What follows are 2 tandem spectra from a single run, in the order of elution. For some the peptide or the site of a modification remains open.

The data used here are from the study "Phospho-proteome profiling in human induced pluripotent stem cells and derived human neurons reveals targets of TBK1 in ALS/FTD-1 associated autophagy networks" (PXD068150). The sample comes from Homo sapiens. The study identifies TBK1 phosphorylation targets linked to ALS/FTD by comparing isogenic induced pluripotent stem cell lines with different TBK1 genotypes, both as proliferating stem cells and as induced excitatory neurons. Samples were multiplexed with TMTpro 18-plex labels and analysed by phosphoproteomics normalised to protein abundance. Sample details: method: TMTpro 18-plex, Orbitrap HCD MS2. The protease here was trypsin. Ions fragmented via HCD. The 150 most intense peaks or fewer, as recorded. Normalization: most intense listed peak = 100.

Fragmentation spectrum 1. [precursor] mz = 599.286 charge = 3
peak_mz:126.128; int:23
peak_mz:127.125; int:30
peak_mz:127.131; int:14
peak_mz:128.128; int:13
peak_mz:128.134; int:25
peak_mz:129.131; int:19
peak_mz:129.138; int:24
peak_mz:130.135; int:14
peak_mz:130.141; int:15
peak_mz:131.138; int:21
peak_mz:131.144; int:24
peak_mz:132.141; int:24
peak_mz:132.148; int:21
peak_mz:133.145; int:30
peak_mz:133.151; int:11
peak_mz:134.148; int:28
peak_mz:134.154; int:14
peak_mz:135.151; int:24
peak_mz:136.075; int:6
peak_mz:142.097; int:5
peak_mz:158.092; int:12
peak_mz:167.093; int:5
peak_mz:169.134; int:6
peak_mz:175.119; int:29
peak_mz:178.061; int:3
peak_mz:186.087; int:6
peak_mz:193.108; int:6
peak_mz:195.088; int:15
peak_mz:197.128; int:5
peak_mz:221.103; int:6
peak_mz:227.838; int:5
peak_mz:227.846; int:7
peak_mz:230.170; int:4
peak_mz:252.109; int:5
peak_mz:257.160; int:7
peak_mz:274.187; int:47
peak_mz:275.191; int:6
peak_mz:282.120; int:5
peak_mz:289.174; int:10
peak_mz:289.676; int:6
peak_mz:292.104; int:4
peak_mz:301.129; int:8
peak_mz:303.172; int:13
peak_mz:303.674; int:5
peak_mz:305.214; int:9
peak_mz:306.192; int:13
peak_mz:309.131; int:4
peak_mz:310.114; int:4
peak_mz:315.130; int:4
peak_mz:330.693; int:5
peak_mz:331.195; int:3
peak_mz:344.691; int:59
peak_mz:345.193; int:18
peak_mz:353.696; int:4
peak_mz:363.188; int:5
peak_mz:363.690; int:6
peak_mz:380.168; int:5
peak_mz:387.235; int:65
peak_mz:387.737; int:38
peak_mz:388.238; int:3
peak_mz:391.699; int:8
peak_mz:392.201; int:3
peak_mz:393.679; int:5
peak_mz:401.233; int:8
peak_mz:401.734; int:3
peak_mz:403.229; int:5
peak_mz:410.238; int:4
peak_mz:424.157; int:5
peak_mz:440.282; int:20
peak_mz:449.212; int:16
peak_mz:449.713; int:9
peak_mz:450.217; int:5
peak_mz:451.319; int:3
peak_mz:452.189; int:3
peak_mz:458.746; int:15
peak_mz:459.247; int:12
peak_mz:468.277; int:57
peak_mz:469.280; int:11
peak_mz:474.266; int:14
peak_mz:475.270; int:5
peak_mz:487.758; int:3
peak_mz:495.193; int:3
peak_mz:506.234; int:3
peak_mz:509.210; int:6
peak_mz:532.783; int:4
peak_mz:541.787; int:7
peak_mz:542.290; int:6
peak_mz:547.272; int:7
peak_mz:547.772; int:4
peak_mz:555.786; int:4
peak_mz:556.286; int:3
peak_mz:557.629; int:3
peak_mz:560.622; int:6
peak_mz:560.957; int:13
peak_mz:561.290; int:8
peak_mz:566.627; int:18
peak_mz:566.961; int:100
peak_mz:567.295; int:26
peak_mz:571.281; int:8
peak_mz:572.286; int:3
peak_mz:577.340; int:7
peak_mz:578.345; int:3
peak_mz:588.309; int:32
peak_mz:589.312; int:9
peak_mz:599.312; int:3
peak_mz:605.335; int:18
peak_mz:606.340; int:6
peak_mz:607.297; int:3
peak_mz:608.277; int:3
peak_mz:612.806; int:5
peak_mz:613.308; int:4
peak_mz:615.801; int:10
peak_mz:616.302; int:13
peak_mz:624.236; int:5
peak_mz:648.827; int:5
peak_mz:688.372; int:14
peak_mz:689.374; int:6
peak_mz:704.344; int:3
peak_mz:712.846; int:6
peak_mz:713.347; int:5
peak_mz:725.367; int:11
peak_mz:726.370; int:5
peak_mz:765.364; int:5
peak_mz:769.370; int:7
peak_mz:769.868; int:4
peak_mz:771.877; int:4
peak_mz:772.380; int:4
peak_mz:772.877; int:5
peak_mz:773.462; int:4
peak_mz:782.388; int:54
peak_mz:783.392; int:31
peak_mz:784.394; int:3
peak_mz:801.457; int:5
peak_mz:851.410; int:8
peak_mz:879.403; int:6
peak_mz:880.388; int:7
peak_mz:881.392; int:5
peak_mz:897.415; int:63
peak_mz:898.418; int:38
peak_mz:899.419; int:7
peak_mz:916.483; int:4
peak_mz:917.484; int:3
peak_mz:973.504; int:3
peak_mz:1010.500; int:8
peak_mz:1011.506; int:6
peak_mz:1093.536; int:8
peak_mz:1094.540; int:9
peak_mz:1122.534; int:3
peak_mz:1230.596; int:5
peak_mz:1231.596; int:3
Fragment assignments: 175.119 = y_1, 274.187 = y_2, 403.229 = y_3, 474.266 = y_4, 588.309 = y_5, 725.367 = y_6, 363.188 = y_6++, 782.388 = y_7, 391.699 = y_7++, 897.415 = y_8, 449.212 = y_8++, 1010.500 = y_9, 468.277 = b_1, 605.335 = b_2, 303.172 = b_2++, 393.679 = b_3++, 158.092 = y_1-NH3, 257.160 = y_2-NH3, 571.281 = y_5-NH3, 765.364 = y_7-NH3, 879.403 = y_8-H2O, 880.388 = y_8-NH3, 1093.536 = y_10-H3PO4, 547.272 = y_10-H3PO4++, 1230.596 = y_11-H3PO4, 615.801 = y_11-H3PO4++, 688.372 = b_3-H3PO4, 344.691 = b_3-H3PO4++, 801.457 = b_4-H3PO4, 401.233 = b_4-H3PO4++, 916.483 = b_5-H3PO4, 458.746 = b_5-H3PO4++, 973.504 = b_6-H3PO4, 555.786 = b_7-H3PO4++, 612.806 = b_8-H3PO4++, 712.846 = b_10-H3PO4++, 440.282 = a_1, 577.340 = a_2, 566.627 = precursor-H3PO4+++, 167.093 = internal GH-CO, 186.087 = internal NA, 195.088 = internal GH, 252.109 = internal HN, 309.131 = internal GHN, 310.114 = internal N[Deamidated]GH, 315.130 = internal NAE, 380.168 = internal GHNA, 424.157 = internal N[Deamidated]GHN, 452.189 = internal HNAE, 136.075 = Imm-Y, 305.214 = tag ion, 126.128 = reporter, 127.125 = reporter, 127.131 = reporter, 128.128 = reporter, 128.134 = reporter, 129.131 = reporter, 129.138 = reporter, 130.135 = reporter, 130.141 = reporter, 131.138 = reporter, 131.144 = reporter, 132.141 = reporter, 132.148 = reporter, 133.145 = reporter, 133.151 = reporter, 134.148 = reporter, 134.154 = reporter, 135.151 = reporter, 275.191 = y_2 iso1, 303.674 = b_2++ iso1, 345.193 = b_3-H3PO4++ iso1, 392.201 = y_7++ iso1, 401.734 = b_4-H3PO4++ iso1, 449.713 = y_8++ iso1, 450.217 = y_8++ iso2, 459.247 = b_5-H3PO4++ iso1, 469.280 = b_1 iso1, 475.270 = y_4 iso1, 547.772 = y_10-H3PO4++ iso1, 556.286 = b_7-H3PO4++ iso1, 572.286 = y_5-NH3 iso1, 578.345 = a_2 iso1, 589.312 = y_5 iso1, 606.340 = b_2 iso1, 613.308 = b_8-H3PO4++ iso1, 616.302 = y_11-H3PO4++ iso1, 689.374 = b_3-H3PO4 iso1, 713.347 = b_10-H3PO4++ iso1, 726.370 = y_6 iso1, 783.392 = y_7 iso1, 784.394 = y_7 iso2, 881.392 = y_8-NH3 iso1, 898.418 = y_8 iso1, 899.419 = y_8 iso2, 917.484 = b_5-H3PO4 iso1, 1011.506 = y_9 iso1, 1094.540 = y_10-H3PO4 iso1, 1231.596 = y_11-H3PO4 iso1
Likeliest peptide: [TMTpro]-YHT[Phospho]IN[Deamidated]GHNAEVR
Chance of being right: 0.90
Molecular formula: C68[13C]7H116N21[15N]2O26P

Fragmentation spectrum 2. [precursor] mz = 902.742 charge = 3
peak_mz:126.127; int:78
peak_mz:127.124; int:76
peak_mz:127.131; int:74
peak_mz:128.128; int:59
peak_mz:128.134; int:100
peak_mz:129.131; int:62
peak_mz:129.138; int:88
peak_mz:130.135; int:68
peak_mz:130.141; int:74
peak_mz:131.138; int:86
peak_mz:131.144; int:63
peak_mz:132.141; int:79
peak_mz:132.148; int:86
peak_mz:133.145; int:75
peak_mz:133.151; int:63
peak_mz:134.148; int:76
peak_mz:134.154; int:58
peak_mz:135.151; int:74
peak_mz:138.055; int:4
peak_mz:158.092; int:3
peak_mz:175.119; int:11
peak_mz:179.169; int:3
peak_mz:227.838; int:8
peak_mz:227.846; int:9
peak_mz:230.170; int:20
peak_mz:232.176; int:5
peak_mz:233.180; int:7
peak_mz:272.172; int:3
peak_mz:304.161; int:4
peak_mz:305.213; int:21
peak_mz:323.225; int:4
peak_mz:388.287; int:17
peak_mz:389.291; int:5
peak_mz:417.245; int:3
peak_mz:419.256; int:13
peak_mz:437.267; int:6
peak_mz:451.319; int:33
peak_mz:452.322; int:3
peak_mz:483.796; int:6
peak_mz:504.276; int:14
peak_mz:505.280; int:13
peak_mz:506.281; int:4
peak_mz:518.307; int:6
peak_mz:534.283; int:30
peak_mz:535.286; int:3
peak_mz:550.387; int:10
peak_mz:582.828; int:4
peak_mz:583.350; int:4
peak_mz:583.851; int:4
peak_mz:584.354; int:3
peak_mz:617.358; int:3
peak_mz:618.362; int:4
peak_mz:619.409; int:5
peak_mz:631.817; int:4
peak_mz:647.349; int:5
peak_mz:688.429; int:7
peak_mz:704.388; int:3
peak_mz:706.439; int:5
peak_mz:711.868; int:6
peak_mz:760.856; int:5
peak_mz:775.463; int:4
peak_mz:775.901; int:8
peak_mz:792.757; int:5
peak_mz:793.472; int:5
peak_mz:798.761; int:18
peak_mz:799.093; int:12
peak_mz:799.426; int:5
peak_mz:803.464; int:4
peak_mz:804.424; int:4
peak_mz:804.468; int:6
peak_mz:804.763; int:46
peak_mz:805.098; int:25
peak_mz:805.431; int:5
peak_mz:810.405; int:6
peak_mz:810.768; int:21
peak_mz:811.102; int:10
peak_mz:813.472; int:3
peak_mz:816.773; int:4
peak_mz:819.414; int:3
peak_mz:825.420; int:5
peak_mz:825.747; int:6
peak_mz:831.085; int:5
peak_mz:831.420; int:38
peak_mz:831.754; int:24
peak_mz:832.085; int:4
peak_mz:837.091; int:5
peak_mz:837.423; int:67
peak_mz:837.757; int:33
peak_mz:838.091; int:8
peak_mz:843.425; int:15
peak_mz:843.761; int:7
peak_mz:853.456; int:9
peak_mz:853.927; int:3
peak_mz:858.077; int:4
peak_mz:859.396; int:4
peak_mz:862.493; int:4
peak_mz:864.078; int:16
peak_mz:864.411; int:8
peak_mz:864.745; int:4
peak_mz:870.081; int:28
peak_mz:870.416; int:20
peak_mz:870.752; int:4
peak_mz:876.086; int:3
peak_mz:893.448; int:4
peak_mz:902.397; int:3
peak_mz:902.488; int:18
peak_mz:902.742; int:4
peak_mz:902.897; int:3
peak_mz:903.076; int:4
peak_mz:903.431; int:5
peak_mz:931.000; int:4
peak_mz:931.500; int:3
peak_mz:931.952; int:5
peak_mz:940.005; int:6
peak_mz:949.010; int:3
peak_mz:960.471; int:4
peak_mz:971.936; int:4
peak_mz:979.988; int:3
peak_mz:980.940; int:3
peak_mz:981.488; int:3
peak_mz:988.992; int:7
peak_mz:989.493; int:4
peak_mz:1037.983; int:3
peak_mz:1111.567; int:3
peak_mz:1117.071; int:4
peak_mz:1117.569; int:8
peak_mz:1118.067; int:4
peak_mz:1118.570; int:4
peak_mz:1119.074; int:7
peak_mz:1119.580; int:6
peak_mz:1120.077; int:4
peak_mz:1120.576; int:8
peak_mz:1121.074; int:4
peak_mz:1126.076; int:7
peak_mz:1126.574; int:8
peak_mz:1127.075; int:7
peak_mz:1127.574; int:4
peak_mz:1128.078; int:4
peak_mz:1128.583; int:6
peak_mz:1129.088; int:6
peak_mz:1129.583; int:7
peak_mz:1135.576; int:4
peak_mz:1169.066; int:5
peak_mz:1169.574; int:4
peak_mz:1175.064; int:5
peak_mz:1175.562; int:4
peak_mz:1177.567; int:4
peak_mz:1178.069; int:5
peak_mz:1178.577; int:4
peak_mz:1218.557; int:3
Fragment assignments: 451.319 = y_1, 550.387 = y_2, 804.424 = y_4, 419.256 = b_1, 534.283 = b_2, 483.796 = b_3++, 631.817 = b_5++, 760.856 = b_7++, 619.409 = y_3-H3PO4, 706.439 = y_4-H3PO4, 793.472 = y_5-H3PO4, 960.471 = y_6-H3PO4, 1037.983 = y_12-H3PO4++, 518.307 = b_4-H3PO4++, 582.828 = b_5-H3PO4++, 647.349 = b_6-H3PO4++, 711.868 = b_7-H3PO4++, 775.901 = b_8-H3PO4++, 859.396 = b_9-H3PO4++, 870.081 = precursor-H3PO4+++, 902.742 = precursor+++, 305.213 = tag ion, 126.127 = reporter, 127.124 = reporter, 127.131 = reporter, 128.128 = reporter, 128.134 = reporter, 129.131 = reporter, 129.138 = reporter, 130.135 = reporter, 130.141 = reporter, 131.138 = reporter, 131.144 = reporter, 132.141 = reporter, 132.148 = reporter, 133.145 = reporter, 133.151 = reporter, 134.148 = reporter, 134.154 = reporter, 135.151 = reporter, 452.322 = y_1 iso1, 535.286 = b_2 iso1, 870.416 = precursor-H3PO4+++ iso1, 870.752 = precursor-H3PO4+++ iso2, 903.076 = precursor+++ iso1
Likeliest peptide: [TMTpro]-NDK[TMTpro]S[Phospho]EEEQS[Phospho]SSS[Phospho]VK[TMTpro]
Chance of being right: 0.75
Also possible: [TMTpro]-NDK[TMTpro]S[Phospho]EEEQS[Phospho]SS[Phospho]SVK[TMTpro] (confidence 0.15); [TMTpro]-NDK[TMTpro]S[Phospho]EEEQSS[Phospho]SS[Phospho]VK[TMTpro] (confidence 0.05)
Localization is not certain.